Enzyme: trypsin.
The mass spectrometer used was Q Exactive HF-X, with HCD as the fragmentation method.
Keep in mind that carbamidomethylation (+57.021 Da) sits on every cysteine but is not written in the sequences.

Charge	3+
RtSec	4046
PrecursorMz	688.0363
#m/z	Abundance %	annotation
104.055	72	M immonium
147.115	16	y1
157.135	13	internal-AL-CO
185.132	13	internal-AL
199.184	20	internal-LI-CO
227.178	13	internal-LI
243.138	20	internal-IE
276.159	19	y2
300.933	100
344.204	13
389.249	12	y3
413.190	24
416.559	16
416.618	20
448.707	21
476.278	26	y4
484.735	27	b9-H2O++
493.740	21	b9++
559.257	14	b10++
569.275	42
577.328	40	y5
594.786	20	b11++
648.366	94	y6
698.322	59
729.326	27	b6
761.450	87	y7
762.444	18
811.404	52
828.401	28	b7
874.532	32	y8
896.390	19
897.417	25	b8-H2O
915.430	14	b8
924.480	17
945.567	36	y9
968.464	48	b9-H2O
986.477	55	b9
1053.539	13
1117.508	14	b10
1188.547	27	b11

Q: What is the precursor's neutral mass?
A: The calculation (m/z − 1.00728) × 3 returns 2061.087 Da.

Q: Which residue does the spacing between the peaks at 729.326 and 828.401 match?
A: It works out to 99.075, which fits valine (V) (residue mass 99.068).

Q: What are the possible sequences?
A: DLHAEYVSAMALIATSIEK
Match confidence: 90%
Runners-up: none

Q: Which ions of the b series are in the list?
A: b6, b7, b8, b9, b10 and b11.